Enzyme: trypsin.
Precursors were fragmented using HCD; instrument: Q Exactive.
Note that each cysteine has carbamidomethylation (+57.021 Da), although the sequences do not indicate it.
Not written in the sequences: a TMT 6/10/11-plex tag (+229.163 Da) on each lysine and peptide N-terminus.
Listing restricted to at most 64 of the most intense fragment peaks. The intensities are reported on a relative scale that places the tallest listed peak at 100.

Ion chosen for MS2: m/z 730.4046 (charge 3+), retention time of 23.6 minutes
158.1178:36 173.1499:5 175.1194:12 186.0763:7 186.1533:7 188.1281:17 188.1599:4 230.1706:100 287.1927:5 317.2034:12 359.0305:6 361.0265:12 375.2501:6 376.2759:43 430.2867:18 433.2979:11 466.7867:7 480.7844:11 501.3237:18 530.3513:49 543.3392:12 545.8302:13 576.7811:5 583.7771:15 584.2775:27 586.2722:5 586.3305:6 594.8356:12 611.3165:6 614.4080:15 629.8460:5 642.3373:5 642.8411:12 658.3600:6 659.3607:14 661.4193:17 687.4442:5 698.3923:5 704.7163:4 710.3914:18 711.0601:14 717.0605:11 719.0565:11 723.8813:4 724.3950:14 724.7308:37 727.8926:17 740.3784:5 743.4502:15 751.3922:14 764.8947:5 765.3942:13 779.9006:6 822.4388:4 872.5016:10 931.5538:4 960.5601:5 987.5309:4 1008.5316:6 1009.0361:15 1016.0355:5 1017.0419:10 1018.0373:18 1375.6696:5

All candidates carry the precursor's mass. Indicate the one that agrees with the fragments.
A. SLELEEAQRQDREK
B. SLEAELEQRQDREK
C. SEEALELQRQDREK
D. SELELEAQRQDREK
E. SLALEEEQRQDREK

Option E.

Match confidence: almost certain, 99%
Peaks accounted for:
cleaved tag	230.1706
b1	317.2034
y1	376.2759
b2	430.2867
b3	501.3237
y7^2	594.8356
b4	614.4080
y8^2	659.3607
y3	661.4193
y9^2	723.8813
parent-H2O^3	724.3950
parent-NH3^3	724.7308
b5	743.4502
b11^2	764.8947
b6	872.5016